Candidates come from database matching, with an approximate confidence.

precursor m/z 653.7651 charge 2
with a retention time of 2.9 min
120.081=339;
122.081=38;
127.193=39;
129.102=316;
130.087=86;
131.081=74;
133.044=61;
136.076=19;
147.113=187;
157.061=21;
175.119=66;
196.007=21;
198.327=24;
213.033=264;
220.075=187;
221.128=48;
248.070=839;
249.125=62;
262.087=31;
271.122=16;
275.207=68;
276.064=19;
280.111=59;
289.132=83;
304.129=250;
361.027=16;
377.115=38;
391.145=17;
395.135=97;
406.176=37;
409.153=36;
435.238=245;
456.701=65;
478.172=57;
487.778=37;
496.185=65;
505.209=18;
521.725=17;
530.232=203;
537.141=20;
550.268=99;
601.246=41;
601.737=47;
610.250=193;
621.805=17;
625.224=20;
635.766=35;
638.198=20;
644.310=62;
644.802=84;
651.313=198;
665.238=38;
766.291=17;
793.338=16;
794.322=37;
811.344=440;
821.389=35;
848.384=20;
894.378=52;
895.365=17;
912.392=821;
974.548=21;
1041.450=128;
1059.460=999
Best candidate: SC(+57.02)FTC(+57.02)TDC(+57.02)KK
Confidence: 99%
Formula: C51H83N15O19S3
Monoisotopic mass: 1305.5152 Da
Mass error: +0.4 ppm
Share of listed intensity explained: 83%
Identified fragments: 147.11 = y1, 275.21 = y2, 435.24 = y3, 550.27 = y4, 651.31 = y5, 811.34 = y6, 406.18 = y6²⁺, 912.39 = y7, 456.70 = y7²⁺, 1059.46 = y8, 530.23 = y8²⁺, 610.25 = y9²⁺, 248.07 = b2, 395.14 = b3, 496.19 = b4, 129.10 = y1-H2O, 130.09 = y1-NH3, 793.34 = y6-H2O, 794.32 = y6-NH3, 894.38 = y7-H2O, 895.37 = y7-NH3, 1041.45 = y8-H2O, 521.73 = y8-NH3²⁺, 601.25 = y9-H2O²⁺, 601.74 = y9-NH3²⁺, 478.17 = b4-H2O, 220.08 = a2, 221.13 = int. FT-CO, 249.13 = int. FT, 262.09 = int. TC(+57.02), 276.06 = int. DC(+57.02), 289.13 = int. C(+57.02)K, 377.12 = int. C(+57.02)TD, 391.15 = int. C(+57.02)FT-H2O, 409.15 = int. C(+57.02)FT, 505.21 = int. TDC(+57.02)K, 537.14 = int. C(+57.02)TDC(+57.02), 120.08 = F immonium, 133.04 = C(cam) immonium

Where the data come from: Digested with trypsin. For these spectra the fragmentation method was HCD.